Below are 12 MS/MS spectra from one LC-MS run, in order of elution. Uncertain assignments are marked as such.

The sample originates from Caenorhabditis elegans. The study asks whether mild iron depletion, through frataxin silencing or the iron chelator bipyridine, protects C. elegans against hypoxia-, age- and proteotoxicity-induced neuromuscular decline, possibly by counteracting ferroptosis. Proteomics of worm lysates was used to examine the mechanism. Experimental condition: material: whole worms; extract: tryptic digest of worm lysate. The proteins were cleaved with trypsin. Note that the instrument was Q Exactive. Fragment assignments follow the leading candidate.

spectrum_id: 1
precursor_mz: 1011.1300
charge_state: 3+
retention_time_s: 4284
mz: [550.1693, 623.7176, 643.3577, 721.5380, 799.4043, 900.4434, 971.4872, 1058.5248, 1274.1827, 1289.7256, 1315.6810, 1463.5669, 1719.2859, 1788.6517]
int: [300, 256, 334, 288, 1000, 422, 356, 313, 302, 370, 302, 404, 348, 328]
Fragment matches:
799.40	y8
900.44	y9 +T
971.49	y10 +A
1058.52	y11 +S
Match: GRWDAEAPSTDASSDNLGAASATPSQGSAPR picked at isotope +1 [0.45]; GRWDAEAPSTDASSDN[Deamidated]LGAASATPSQGSAPR [0.15]
Observed mass: 3030.368 Da (M+1 peak)

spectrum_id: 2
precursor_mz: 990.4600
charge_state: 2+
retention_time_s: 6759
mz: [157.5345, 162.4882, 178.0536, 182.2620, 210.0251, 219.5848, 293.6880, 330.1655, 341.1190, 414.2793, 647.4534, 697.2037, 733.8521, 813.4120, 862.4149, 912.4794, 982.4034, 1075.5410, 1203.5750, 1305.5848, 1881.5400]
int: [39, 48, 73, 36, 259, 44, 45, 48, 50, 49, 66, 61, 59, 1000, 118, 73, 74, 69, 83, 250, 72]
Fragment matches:
813.41	y7
912.48	y8 +V
1075.54	y9 +Y
1305.58	y11 +DD
330.17	b3 +LSE
Match: LSEMNVDDYVPSPEEVR picked at isotope +1 [0.85]
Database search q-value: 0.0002 | From protein: Nucleoporin SEH1 (npp-18, O45933) | Observed mass: 1978.905 Da (M+1 peak)

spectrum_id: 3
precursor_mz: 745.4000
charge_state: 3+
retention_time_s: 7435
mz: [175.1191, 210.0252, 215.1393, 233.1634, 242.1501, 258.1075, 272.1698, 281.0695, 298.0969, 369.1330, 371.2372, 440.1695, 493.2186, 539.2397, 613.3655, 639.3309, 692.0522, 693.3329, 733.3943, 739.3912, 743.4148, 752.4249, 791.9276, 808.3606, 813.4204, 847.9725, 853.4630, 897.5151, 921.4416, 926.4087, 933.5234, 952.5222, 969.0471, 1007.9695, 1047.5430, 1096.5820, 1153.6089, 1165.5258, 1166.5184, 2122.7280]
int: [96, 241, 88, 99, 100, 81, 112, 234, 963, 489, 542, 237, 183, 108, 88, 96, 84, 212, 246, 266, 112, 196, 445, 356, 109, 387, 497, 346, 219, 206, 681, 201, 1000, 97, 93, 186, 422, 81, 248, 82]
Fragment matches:
175.12	y1 +R
272.17	y2 +P
371.24	y3 +V
743.41	y6 +RTD
847.97	y15^2
897.52	y16^2 +V
298.10	b2 +C[Carbamidomethyl]H
369.13	b3 +A
440.17	b4 +A
539.24	b5 +V
739.39	precursor-NH3^3
242.15	internal AAV
Match: C[Carbamidomethyl]HAAVIPALLESLDRTDVPR picked at isotope +1 [0.90]
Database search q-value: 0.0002 | From protein: Importin N-terminal domain-containing protein (imb-3, Q9N5V3) | Observed mass: 2233.178 Da (M+1 peak)

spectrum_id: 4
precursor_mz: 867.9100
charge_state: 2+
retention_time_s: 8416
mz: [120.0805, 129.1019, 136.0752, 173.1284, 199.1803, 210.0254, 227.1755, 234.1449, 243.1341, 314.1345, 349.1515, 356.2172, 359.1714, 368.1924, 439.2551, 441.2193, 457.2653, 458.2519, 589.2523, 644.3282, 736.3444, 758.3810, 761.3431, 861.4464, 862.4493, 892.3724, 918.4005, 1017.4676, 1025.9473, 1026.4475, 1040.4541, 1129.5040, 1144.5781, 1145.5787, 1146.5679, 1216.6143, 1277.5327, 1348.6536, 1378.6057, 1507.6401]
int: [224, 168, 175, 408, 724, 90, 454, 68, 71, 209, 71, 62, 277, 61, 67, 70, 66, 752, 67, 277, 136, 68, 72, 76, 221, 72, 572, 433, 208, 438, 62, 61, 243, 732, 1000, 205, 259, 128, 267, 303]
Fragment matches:
458.25	y3 +PWR
644.33	y4 +W
758.38	y5 +N
918.40	y6 +C[Carbamidomethyl]
1017.47	y7 +V
1277.53	y9 +ME
1378.61	y10 +T
1507.64	y11 +E
227.18	b2 +LI
356.22	b3 +E
457.27	b4 +T
441.22	y3-NH3
1129.50	y8-NH3
439.26	b4-H2O
199.18	a2
243.13	internal IE
Match: LIETMEVC[Carbamidomethyl]NWPWR picked at isotope +1 [0.99]
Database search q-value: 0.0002 | From protein: UAE_UbL domain-containing protein (CELE_Y71F9AL.12, A0A4V0IJP4) | Observed mass: 1733.805 Da (M+1 peak)

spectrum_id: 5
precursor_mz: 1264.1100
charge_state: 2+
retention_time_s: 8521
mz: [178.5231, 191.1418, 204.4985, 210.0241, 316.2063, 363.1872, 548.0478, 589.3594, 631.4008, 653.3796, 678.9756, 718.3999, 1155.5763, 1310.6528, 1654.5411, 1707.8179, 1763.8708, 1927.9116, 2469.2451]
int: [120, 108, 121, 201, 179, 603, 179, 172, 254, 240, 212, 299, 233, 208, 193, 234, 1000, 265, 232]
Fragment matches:
363.19	y3 +SEK
589.36	y5 +LI
718.40	y6 +E
1310.65	y11
1763.87	y16
2469.25	y23
Match: GSTSGPLYGPNQGSFMNIELISEK picked at isotope +1 [0.40]; GSTSGPLYGPN[Deamidated]QGSFMNIELISEK [0.30]; GSTSGPLYGPNQGSFMN[Deamidated]IELISEK [0.10]; GSTSGPLYGPNQ[Deamidated]GSFMNIELISEK [0.05]
From protein: Dihydropyrimidine dehydrogenase [NADP(+)] (dpyd-1, Q18164) | Observed mass: 2526.205 Da (M+1 peak)

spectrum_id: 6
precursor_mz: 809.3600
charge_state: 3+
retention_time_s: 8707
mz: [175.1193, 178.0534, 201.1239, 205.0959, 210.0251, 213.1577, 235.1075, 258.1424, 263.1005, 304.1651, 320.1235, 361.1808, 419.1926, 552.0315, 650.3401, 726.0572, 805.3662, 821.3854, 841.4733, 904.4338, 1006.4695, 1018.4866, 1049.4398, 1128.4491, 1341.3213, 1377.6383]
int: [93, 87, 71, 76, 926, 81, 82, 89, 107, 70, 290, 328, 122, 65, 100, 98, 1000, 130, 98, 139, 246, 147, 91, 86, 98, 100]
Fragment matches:
175.12	y1 +R
304.17	y2 +E
361.18	y3 +G
805.37	y7
904.43	y8 +V
1018.49	y9 +N
263.10	b2 +DF
320.12	b3 +G
419.19	b4 +V
1049.44	b9
235.11	a2
205.10	internal FG
Match: DFGVQIC[Carbamidomethyl]NDPFNNVSEIDGER picked at isotope +1 [0.50]; DFGVQIC[Carbamidomethyl]NDPFN[Deamidated]NVSEIDGER [0.40]
From protein: Piwi domain-containing protein (csr-1, H2KZD5) | Observed mass: 2425.058 Da (M+1 peak)

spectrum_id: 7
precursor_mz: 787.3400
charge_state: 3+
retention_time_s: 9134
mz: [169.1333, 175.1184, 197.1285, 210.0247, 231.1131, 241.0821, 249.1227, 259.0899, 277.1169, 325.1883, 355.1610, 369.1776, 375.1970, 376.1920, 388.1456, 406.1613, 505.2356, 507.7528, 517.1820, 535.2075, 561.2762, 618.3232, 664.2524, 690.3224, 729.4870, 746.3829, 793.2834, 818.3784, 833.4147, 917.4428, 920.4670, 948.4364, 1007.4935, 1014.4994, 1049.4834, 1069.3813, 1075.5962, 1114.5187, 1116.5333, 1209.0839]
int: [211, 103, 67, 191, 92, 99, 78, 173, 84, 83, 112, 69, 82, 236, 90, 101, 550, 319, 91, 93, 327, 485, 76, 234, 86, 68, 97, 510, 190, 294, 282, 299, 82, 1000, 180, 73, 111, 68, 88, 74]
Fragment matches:
175.12	y1 +R
375.20	y3 +AE
561.28	y4 +W
690.32	y5 +E
818.38	y6 +Q
917.44	y7 +V
1014.50	y8 +P
507.75	y8^2
277.12	b2 +EF
406.16	b3 +E
535.21	b4 +E
664.25	b5 +E
793.28	b6 +E
1069.38	b8 +FE
388.15	b3-H2O
249.12	a2
169.13	internal PV-CO
197.13	internal PV
241.08	internal EE-H2O
259.09	internal EE
325.19	internal PVQ
Match: EFEEEEFEEFPVQEWAER picked at isotope +1 [0.99]
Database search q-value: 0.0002 | From protein: Probable 26S proteasome complex subunit dss-1 (dss-1, Q95Y72) | Observed mass: 2358.998 Da (M+1 peak)

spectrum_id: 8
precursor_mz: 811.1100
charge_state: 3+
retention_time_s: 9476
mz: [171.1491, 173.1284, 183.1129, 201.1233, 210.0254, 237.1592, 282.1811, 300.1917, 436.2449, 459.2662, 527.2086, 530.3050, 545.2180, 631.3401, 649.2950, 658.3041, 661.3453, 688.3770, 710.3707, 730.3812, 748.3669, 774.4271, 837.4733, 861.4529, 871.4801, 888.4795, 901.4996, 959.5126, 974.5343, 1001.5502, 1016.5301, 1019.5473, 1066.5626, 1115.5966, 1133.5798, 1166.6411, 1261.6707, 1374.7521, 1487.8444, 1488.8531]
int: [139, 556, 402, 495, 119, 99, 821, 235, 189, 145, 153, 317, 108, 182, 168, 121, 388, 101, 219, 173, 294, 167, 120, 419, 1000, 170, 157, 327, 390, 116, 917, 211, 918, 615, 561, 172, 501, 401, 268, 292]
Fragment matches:
459.27	y4
530.31	y5 +A
661.35	y6 +M
774.43	y7 +L
871.48	y8 +P
436.24	y8^2
1133.58	y10 +DF
1261.67	y11 +K
631.34	y11^2
1374.75	y12 +L
1487.84	y13 +I
837.47	y15^2 +SV
901.50	y16^2 +Q
1016.53	y18^2 +DD
1115.60	y20^2 +VV
201.12	b2 +VT
300.19	b3 +V
183.11	b2-H2O
282.18	b3-H2O
173.13	a2
1488.85	y13 M+1
Match: VTVVDDQSVILKDFPLMAAVNR picked at isotope +1 [0.99]
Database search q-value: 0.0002 | From protein: Putative aminopeptidase W07G4.4 (lap-2, Q27245) | Observed mass: 2430.308 Da (M+1 peak)

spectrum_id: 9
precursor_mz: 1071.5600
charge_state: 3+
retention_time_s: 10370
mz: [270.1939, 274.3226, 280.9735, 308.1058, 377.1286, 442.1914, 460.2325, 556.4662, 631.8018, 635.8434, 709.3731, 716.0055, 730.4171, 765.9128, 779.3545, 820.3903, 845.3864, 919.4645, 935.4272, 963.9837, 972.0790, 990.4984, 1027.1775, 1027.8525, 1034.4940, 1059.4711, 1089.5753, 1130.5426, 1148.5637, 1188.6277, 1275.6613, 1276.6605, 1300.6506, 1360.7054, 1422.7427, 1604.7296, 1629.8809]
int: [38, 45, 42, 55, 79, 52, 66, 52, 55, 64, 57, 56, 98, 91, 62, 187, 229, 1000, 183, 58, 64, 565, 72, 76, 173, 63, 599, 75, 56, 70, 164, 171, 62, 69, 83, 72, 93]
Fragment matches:
919.46	y8
460.23	y8^2
990.50	y9 +A
1089.58	y10 +V
1188.63	y11 +V
1275.66	y12 +S
1422.74	y13 +F
270.19	b2 +LR
730.42	b6
635.84	b11^2
709.37	b12^2 +F
765.91	b13^2 +L
1629.88	b14 +V
308.11	internal C[Carbamidomethyl]F
442.19	internal PQTD
1276.66	y12 M+1
Match: LRPLSYPQTDVFLVC[Carbamidomethyl]FSVVAPASFENVR picked at isotope +1 [0.90]
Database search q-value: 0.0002 | From protein: Cell division control protein 42 homolog (cdc-42, Q05062) | Observed mass: 3211.658 Da (M+1 peak)

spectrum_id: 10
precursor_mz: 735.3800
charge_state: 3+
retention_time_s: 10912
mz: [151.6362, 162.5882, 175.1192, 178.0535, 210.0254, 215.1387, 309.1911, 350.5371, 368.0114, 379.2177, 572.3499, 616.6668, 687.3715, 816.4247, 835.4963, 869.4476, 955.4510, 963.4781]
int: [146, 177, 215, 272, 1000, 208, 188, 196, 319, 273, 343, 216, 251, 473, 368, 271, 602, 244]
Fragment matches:
175.12	y1 +R
572.35	y6
687.37	y7 +D
816.42	y8 +E
963.48	y9 +F
955.45	b10
Match: VGENVWAAGAIATFEDGVLGAR picked at isotope +1 [0.90]
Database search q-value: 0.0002 | Observed mass: 2203.118 Da (M+1 peak)

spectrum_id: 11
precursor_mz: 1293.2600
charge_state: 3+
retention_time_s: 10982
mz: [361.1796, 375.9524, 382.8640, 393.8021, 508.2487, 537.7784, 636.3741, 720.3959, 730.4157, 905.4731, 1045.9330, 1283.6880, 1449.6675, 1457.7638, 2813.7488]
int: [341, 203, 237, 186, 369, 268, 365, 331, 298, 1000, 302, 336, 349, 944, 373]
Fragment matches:
361.18	y3 +GER
508.25	y4 +F
720.40	y6 +VL
905.47	y8 +GQ
1457.76	y13
Match: SVIPYEYHSFDFC[Carbamidomethyl]TVNEDESPVENLGQVLFGER picked at isotope +1 [0.45]; SVIPYEYHSFDFC[Carbamidomethyl]TVN[Deamidated]EDESPVENLGQVLFGER [0.15]
Observed mass: 3876.758 Da (M+1 peak)

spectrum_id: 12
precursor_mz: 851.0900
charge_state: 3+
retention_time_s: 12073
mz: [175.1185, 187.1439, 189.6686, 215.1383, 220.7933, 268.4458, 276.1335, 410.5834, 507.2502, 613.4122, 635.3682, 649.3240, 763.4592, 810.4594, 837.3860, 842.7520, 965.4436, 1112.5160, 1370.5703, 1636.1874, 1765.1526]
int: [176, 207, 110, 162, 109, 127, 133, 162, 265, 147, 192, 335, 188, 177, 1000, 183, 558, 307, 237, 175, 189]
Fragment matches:
175.12	y1 +R
507.25	y5
649.32	y7 +AA
837.39	y9 +GM
965.44	y10 +Q
1112.52	y11 +F
215.14	b2 +TL
187.14	a2
276.13	internal FQ
Match: TLLSFGGWSFGTALFQGMAASSASR picked at isotope +1 [0.90]
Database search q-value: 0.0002 | From protein: Probable endochitinase (cht-1, Q11174) | Observed mass: 2550.248 Da (M+1 peak)